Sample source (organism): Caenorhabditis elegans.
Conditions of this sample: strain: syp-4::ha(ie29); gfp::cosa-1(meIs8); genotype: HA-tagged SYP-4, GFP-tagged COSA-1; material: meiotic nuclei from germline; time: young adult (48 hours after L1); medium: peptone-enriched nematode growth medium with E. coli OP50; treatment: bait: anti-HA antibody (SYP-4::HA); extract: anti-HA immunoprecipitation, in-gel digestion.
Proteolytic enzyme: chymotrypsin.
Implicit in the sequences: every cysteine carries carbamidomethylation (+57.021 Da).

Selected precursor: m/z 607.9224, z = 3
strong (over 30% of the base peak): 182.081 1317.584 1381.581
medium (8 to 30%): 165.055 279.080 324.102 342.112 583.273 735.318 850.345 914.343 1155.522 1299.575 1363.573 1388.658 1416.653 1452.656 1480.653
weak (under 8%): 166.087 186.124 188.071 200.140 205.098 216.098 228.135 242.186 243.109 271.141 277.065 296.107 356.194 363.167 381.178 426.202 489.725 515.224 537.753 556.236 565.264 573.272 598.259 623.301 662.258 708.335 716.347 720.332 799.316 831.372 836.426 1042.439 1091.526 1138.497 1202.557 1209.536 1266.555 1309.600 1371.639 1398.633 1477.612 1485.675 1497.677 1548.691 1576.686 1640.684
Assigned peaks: 182.08 (y1), 342.11 (y2), 583.27 (b5), 720.33 (b6), 1138.50 (b9), 1209.54 (b10), 1266.56 (b11), 1381.58 (b12), 1480.65 (b13), 1640.68 (b14), 324.10 (y2-18), 565.26 (b5-18), 850.35 (b7-17), 1202.56 (b11-64), 1317.58 (b12-64), 1363.57 (b12-18), 1416.65 (b13-64), 1576.69 (b14-64), 1452.66 (a13)
Best candidate: [Gln->pyro-Glu]-QDLKDHM[Oxidation]RDAGDVCY
Certainty: 99%
Calculated mass: 1820.7458 Da
Explained intensity: 61%
Backbone bonds with an ion: 8 of 14
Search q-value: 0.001
Source protein: Probable splicing factor, arginine/serine-rich 3 (rsp-3, Q9NEW6)
Location: 137-151
Species: Caenorhabditis elegans
Precursor neutral mass: 1820.745 Da
Stretches of unproven order: Q1-D5, M7-D9